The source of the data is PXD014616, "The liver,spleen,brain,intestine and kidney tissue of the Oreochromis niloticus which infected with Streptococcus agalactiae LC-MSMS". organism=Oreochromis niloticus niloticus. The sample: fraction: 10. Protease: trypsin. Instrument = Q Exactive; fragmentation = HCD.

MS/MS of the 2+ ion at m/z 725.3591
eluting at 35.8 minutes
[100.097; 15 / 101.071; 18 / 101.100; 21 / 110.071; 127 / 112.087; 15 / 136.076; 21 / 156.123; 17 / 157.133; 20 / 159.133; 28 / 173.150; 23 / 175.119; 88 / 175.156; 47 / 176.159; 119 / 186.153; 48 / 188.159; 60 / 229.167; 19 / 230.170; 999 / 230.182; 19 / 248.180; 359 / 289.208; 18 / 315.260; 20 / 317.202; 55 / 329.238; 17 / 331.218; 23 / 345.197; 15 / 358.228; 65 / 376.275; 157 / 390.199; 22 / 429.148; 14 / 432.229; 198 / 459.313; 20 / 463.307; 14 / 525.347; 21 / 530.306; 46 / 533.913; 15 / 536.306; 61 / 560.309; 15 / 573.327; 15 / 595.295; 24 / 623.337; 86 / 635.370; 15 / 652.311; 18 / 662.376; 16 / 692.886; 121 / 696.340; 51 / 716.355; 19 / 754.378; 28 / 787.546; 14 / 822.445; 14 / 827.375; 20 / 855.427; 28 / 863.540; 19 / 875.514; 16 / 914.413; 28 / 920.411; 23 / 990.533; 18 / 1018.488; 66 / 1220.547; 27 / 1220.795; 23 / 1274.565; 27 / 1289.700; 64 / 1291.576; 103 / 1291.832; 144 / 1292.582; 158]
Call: [TMT6plex]-SDYTMSC[Carbamidomethyl]K[TMT6plex] (prob. 0.99)
PTMs: a TMT 6/10/11-plex tag on the N-terminus, carbamidomethylation on C7 and a TMT 6/10/11-plex tag on K8 | Calculated mass: 1448.7045 Da | Intensity explained: 46% | From protein: Contactin 1 (cntn1a, A0A669EDK4) | Organism: Oreochromis niloticus | Stretches of unproven order: none
Peaks accounted for: 136.08 is imm(Y); 230.17 is cleaved tag; 289.21 is a(1); 317.20 is b(1); 376.28 is y(1); 432.23 is b(2); 536.31 is y(2); 595.30 is b(3); 623.34 is y(3); 696.34 is b(4); 716.36 is parent-H2O++; 754.38 is y(4); 827.38 is b(5); 855.43 is y(5); 914.41 is b(6); 1018.49 is y(6)